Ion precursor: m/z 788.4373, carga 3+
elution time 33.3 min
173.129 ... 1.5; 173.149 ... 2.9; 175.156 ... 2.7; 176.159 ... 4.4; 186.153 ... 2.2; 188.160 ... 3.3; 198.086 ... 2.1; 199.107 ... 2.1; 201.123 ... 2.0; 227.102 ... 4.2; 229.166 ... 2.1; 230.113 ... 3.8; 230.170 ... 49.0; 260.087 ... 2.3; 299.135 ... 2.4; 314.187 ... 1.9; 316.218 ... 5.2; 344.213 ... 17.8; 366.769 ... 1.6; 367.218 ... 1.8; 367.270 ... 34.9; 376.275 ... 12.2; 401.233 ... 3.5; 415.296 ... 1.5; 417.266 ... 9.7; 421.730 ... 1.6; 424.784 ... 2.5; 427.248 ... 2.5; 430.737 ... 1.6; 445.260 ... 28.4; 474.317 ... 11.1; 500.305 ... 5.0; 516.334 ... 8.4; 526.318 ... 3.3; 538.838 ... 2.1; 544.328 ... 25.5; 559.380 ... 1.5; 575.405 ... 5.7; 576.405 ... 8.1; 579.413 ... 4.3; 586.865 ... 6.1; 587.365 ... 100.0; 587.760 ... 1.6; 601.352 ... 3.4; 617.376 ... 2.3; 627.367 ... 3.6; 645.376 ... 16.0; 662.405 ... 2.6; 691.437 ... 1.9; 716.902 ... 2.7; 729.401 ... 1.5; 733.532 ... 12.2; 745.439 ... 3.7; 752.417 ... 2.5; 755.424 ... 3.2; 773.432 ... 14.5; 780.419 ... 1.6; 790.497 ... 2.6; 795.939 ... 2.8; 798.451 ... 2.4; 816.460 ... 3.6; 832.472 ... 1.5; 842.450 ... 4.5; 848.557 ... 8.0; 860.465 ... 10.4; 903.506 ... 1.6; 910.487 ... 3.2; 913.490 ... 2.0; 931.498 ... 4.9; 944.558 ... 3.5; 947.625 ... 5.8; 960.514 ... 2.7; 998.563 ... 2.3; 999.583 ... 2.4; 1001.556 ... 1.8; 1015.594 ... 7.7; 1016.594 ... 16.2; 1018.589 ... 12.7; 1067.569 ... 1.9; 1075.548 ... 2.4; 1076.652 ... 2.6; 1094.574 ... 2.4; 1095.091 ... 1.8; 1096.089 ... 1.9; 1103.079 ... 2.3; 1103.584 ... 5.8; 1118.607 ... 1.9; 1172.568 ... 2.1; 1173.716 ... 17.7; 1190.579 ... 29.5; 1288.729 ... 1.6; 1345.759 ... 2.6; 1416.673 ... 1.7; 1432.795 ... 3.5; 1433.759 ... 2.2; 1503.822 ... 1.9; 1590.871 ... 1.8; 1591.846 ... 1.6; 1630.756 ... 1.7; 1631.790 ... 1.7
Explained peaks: int. TV-CO = 173.129, int. PE-CO = 199.107, int. TV = 201.123, int. PE = 227.102, int. TQ = 230.113, tag ion = 230.170, int. SGD = 260.087, a1 = 316.218, b1 = 344.213, y2++ = 367.270, y1 = 376.275, a2 = 417.266, y3++ = 424.784, b2-H2O = 427.248, b2 = 445.260, y4++ = 474.317, a3 = 516.334, b3-H2O = 526.318, y5++ = 538.838, b3 = 544.328, y6++ = 587.365, a4 = 617.376, b4-H2O = 627.367, b4 = 645.376, y9++ = 716.902, y2 = 733.532, a5 = 745.439, y10++ = 752.417, b5-H2O = 755.424, b5 = 773.432, y11++ = 795.939, int. PEVDK[+229.1629] = 798.451, a6 = 832.472, b6-H2O = 842.450, y3 = 848.557, b6 = 860.465, a7 = 903.506, y13++ = 910.487, b7-H2O = 913.490, b7 = 931.498, y4 = 947.625, y15-H2O++ = 1001.556, b9 = 1075.548, y5 = 1076.652, b10-H2O = 1172.568, y6 = 1173.716, b10 = 1190.579, y7 = 1288.729, y8 = 1345.759, b12 = 1416.673, y9 = 1432.795, y10 = 1503.822, y11 = 1590.871, b14 = 1630.756
Top hit: [+229.1629]-NTVTQSASGDPEVDK[+229.1629]K[+229.1629] (99%)
Modified residues: a TMT 6/10/11-plex tag on the N-terminus, a TMT 6/10/11-plex tag on K15 and a TMT 6/10/11-plex tag on K16
Formula: C92[13C]12H174N23[15N]3O35
Theoretical neutral mass: 2362.2949 Da
Mass error: -2.0 ppm
Explained intensity: 76%
Backbone bonds with an ion: 15 of 15
Species: Mus musculus
Measured neutral mass: 2362.290 Da
Residues the ladder does not order: none

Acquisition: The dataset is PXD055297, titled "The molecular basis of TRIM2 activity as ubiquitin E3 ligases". Species in the dataset: Homo sapiens and Mus musculus. Experimental condition: method: TMT isobaric labelling, high pH reversed-phase fractionation, nanoLC-MS/MS DDA; fraction: fraction 10. Protein digestion was performed with trypsin. Precursors were fragmented using HCD.